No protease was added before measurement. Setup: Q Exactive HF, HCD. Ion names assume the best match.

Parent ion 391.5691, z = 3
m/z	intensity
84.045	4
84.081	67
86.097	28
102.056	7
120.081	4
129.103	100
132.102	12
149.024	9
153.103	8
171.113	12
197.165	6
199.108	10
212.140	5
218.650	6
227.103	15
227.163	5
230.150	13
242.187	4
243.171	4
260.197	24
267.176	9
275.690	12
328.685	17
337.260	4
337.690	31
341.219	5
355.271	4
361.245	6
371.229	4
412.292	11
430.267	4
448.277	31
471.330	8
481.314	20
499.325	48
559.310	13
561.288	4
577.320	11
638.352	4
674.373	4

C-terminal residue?
L/I (leucine or isoleucine).

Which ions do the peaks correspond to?
132.10 is y1 | 260.20 is y2 | 361.25 is y3 | 448.28 is y4 | 577.32 is y5 | 674.37 is y6 | 337.69 is y6(2+) | 242.19 is b2 | 355.27 is b3 | 412.29 is b4 | 499.33 is b5 | 243.17 is y2-17 | 430.27 is y4-18 | 559.31 is y5-18 | 328.69 is y6-18(2+) | 337.26 is b3-18 | 481.31 is b5-18 | 471.33 is a5 | 171.11 is int(LG) | 199.11 is int(PE-28) | 212.14 is int(TK-18) | 227.10 is int(PE) | 230.15 is int(TK) | 371.23 is int(LLGS) | 84.05 is imm(E-18) | 84.08 is imm(K-17) | 86.10 is imm(L/I) | 102.06 is imm(E)

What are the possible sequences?
- KLLGSPESTKL (confident)

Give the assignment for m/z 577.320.
The peak at m/z 577.320 belongs to y5, i.e. the last 5 residues (ESTKL), charge 1+.

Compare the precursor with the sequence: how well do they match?
From the calculated m/z, 391.5677, an error of +3.6 ppm follows.

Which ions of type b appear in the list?
b2, b3, b4 and b5.

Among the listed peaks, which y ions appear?
y1, y2, y3, y4, y5 and y6.